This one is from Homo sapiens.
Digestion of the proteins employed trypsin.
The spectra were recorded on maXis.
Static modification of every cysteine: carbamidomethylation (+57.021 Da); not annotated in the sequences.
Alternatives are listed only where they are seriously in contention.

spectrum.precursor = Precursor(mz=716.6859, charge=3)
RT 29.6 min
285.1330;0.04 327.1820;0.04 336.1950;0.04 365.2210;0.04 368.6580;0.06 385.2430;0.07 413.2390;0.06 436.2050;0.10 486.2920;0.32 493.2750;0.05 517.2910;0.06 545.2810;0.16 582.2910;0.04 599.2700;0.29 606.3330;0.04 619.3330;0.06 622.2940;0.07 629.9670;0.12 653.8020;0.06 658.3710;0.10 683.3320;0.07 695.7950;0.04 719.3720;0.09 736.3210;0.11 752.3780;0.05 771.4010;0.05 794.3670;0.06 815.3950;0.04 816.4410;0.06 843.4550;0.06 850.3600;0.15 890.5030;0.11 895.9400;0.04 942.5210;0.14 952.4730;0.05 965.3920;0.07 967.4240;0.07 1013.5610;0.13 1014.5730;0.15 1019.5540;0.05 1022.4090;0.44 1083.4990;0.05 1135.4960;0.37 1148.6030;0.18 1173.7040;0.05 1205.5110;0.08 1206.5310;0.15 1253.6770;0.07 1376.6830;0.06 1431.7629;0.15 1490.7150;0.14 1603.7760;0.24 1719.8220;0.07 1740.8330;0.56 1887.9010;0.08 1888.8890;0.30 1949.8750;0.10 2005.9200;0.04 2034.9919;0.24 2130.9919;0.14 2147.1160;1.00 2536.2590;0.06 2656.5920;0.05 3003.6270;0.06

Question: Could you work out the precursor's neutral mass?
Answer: With 1.00728 as the proton mass, (m/z − 1.00728) × 3 = 2147.036 Da.

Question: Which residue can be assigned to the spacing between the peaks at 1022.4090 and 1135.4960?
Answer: A difference of 113.0870 is observed; it matches leucine or isoleucine (L/I), residue mass 113.0841.

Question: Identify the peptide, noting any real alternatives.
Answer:
#1 IFFHLNAVALGDGGHYTCR: 99%

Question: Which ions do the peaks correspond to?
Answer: 285.1330 internal-FH, 368.6580 y5++, 436.2050 y3, 517.2910 a4, 545.2810 b4, 599.2700 y4, 629.9670 y17+++, 658.3710 b5, 736.3210 y5, 843.4550 b7, 850.3600 y7, 942.5210 b8, 965.3920 y8, 1013.5610 b9, 1014.5730 b9 13C, 1022.4090 y9, 1135.4960 y10, 1206.5310 y11, 1603.7760 y15, 1740.8330 y16, 1887.9010 y17, 2034.9919 y18